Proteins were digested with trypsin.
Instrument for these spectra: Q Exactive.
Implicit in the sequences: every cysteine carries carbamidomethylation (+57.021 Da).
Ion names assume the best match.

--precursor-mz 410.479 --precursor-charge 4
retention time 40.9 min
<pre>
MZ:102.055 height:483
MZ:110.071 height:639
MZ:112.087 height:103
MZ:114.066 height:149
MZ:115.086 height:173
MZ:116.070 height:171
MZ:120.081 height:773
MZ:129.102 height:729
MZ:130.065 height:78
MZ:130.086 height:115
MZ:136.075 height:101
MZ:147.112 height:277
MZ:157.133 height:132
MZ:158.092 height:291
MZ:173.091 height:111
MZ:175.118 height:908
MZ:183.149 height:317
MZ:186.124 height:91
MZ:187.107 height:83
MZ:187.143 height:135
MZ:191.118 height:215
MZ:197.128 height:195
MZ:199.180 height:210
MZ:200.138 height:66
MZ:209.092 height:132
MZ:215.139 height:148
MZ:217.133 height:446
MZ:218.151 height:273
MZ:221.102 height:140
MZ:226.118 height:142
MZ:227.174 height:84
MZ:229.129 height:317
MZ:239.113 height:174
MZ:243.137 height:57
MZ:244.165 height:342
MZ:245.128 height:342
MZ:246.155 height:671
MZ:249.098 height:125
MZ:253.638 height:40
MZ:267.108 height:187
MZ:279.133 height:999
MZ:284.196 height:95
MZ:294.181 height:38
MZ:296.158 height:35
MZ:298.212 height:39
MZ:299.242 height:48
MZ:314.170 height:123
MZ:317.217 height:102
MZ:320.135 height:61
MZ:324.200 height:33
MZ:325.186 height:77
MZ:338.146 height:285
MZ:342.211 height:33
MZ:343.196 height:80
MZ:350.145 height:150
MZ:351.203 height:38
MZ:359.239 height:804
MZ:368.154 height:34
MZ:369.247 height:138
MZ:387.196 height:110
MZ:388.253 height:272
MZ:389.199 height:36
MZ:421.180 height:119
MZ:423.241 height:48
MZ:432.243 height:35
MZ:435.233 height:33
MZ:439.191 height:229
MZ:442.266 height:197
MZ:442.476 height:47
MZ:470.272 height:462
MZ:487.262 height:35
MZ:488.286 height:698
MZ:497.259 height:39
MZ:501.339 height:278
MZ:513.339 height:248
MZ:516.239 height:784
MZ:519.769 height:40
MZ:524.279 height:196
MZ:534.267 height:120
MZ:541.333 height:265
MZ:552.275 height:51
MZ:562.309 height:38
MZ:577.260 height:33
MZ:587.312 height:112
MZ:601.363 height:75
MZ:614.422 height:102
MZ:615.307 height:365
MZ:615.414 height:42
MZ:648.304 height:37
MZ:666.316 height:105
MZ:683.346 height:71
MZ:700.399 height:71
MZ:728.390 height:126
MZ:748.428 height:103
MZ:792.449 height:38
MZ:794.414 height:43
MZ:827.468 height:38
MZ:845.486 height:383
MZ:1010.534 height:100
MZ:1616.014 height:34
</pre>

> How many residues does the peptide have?
Number of residues: 14.

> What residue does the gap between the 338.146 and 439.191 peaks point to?
Here the gap is 101.045, a match for threonine (T) with its residue mass of 101.048.

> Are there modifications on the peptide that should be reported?
Negative.

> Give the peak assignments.
175.118: y1+, 246.155: y2+, 359.239: y3+, 488.286: y4+, 601.363: y5+, 748.428: y6+, 845.486: y7+, 423.241: y7++, 338.146: b3+, 439.191: b4+, 552.275: b5+, 666.316: b6+, 794.414: b7+, 519.769: b9++, 158.092: y1-NH3+, 229.129: y2-NH3+, 342.211: y3-NH3+, 470.272: y4-H2O+, 827.468: y7-H2O+, 320.135: b3-H2O+, 421.180: b4-H2O+, 534.267: b5-H2O+, 648.304: b6-H2O+, 389.199: b7-NH3++, 173.091: a2+, 524.279: a5+, 296.158: internal ELA-H2O, 314.170: internal ELA, 350.145: internal EHT-H2O, 368.154: internal EHT, 487.262: internal NKPF, 102.055: imm. E, 110.071: imm. H, 112.087: imm. R-NH3, 120.081: imm. F

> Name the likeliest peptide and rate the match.
AEHTINKPFIELAR
Confidence: firm
Further peaks fit a co-eluting peptide: RTEEVLLAVAK, 3+, precursor 410.25. Ions: 147.112: y1+, 218.151: y2+, 317.217: y3+, 387.196: b3+, 388.253: y4+, 501.339: y5+, 516.239: b4+, 614.422: y6+, 615.307: b5+, 728.390: b6+